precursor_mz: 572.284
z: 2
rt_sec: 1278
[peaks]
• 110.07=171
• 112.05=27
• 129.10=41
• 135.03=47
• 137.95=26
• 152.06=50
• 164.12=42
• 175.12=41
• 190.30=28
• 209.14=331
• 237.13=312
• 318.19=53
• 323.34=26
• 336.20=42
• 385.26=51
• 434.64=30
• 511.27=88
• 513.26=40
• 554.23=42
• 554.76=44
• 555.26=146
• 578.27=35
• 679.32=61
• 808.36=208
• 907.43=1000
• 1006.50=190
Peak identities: 110.07 is imm H | 175.12 is y1 | 209.14 is a2 | 237.13 is b2 | 318.19 is b3-H2O | 336.20 is b3 | 578.27 is y6 | 679.32 is y7 | 808.36 is y8 | 907.43 is y9 | 1006.50 is y10
First choice: HVVETGSMGAR [0.99]
Modifications: none
Intensity explained: 77%
Backbone bonds with an ion: 6 of 10
Observed mass: 1142.553 Da

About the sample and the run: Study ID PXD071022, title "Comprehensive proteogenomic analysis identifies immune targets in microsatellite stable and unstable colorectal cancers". The analysed material came from Homo sapiens. Sample conditions: material: primary tumor tissue (colon); clinical group: colorectal adenocarcinoma; extract: HLA class I peptides (W6/32 immunoprecipitation). These are peptides measured without any protease digest. Measured on Orbitrap Ascend.